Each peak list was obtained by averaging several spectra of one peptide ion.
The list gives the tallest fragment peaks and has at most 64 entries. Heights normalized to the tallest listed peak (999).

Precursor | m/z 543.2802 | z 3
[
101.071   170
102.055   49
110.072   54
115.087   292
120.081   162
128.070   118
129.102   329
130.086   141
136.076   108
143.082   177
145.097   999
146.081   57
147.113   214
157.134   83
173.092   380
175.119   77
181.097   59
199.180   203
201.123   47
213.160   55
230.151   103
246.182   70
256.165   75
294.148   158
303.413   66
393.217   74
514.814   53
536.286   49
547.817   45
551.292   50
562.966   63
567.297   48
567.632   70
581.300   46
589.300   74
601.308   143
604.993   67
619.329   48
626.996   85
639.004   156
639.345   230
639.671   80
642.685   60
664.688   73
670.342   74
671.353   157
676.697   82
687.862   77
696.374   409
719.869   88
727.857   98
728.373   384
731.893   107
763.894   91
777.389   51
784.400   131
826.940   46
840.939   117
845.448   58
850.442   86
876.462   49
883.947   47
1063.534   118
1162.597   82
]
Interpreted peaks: 147.11 -> y1 | 294.15 -> y2 | 393.22 -> y3 | 536.29 -> y8++ | 671.35 -> y11++ | 728.37 -> y12++ | 763.89 -> y13++ | 173.09 -> b2 | 129.10 -> y1-H2O | 130.09 -> y1-NH3 | 230.15 -> y2-CH4SO | 639.35 -> y11-CH4SO++ | 696.37 -> y12-CH4SO++ | 731.89 -> y13-CH4SO++ | 145.10 -> a2 | 102.06 -> immonium E | 120.08 -> immonium F
Likeliest peptide: TANGNVVRFFEVM(+15.99)K
Reliability: 0.99
Molecular formula: C72H114N20O21S
Calculated monoisotopic mass: 1626.8188 Da
Cleavages seen: 7 of 13
Protein: Uncharacterized protein YfeY (yfeY, P76537)
Species: Escherichia coli
Order not fixed by the main ion series: G4-V6, V7-E11

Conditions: Derived from Escherichia coli. Fragmented by HCD.